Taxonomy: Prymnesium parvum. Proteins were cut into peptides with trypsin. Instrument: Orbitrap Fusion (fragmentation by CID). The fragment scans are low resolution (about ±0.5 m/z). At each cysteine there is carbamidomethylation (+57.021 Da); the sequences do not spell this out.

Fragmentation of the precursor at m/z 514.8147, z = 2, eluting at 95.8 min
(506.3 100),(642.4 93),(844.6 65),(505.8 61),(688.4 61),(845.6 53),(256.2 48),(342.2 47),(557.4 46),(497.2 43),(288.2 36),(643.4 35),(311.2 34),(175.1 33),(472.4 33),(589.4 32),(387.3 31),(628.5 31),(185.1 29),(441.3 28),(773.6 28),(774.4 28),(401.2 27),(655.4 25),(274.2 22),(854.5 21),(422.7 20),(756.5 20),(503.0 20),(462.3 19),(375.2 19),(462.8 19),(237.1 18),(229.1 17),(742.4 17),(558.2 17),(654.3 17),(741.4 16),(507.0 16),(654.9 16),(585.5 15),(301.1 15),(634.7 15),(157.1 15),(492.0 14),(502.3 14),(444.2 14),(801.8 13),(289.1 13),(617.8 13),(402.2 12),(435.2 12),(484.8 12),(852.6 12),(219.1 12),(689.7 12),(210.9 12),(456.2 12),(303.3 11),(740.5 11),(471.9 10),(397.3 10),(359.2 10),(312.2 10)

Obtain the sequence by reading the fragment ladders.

The precursor appears at m/z 514.8147 with charge 2+; its neutral mass is 1027.615 Da.

y-ion series, C-terminus onward, starting at 19.018 (water plus a proton):
y1 175.1: +156.1 = R
y2 288.2: +113.1 = L/I
y3 401.2: +113.0 = L/I
y4 472.4: +71.2 = A
y5 585.5: +113.1 = L/I
y6 642.4: +56.9 = G
y7 773.6: +131.2 = M
y8 844.6: +71.0 = A
What remains between the final y ion and the whole peptide (MH+)? 184.0 = a gap that may be A + L/I, or P + S (this step gives no order)

The b ions, taken from the N-terminus, build up from a proton (1.007):
b2 185.1: +184.1 = a gap that may be A + L/I, or P + S (this step gives no order)
b3 256.2: +71.1 = A
b4 387.3: +131.1 = M
b5 444.2: +56.9 = G
b6 557.4: +113.2 = L/I
b7 628.5: +71.1 = A
b8 741.4: +112.9 = L/I
b9 854.5: +113.1 = L/I
Between the last b ion and the whole peptide (MH+ - H2O): 156.1 = R

These singly charged ions give only part of the sequence: {184.1}AMGLALLR. Read L as L or I.

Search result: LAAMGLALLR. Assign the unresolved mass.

Gap 184.1 -> LA (184.121)
Whole peptide: calculated 1027.621 Da, measured 1027.615.

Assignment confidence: secure
Explained peaks: 175.1 (y1); 288.2 (y2); 401.2 (y3); 472.4 (y4); 585.5 (y5); 642.4 (y6); 773.6 (y7); 844.6 (y8); 185.1 (b2); 256.2 (b3); 387.3 (b4); 444.2 (b5); 557.4 (b6); 628.5 (b7); 741.4 (b8); 854.5 (b9); 756.5 (y7-NH3); 359.2 (a4); 157.1 (y1-H2O or a2); 505.8 (prec-H2O++); 558.2 (b6 M+1); 643.4 (y6 M+1)